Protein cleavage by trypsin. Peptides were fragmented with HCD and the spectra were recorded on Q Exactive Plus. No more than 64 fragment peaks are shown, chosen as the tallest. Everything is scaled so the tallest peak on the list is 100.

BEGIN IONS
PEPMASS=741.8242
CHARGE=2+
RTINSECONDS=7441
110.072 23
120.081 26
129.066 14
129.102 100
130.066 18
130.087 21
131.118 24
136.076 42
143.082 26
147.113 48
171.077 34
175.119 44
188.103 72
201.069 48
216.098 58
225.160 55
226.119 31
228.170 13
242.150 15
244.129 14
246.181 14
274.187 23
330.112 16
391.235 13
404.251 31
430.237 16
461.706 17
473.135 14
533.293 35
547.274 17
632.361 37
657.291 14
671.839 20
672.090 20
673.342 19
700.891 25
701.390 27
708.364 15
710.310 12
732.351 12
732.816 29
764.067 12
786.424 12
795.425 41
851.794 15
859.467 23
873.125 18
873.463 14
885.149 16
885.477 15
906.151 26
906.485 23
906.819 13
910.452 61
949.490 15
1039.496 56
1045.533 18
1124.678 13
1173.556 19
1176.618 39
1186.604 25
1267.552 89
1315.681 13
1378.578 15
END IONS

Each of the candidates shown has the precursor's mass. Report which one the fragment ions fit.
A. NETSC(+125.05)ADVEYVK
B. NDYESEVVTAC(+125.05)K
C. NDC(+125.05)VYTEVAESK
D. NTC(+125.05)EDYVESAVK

NTC(+125.05)EDYVESAVK, labeled D. b and y ions with a match: 2 for A, 1 for B, 2 for C and 10 for D.

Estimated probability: 99%
Labelled peaks: y1-H2O 129.102, y1-NH3 130.087, imm Y 136.076, y1 147.113, a2 188.103, b2 216.098, y2-H2O 228.170, y2 246.181, y4 404.251, internal-C(+125.05)ED 473.135, y5 533.293, y6 632.361, precursor-H2O²⁺ 732.816, y7 795.425, y8 910.452, y9 1039.496, y10 1267.552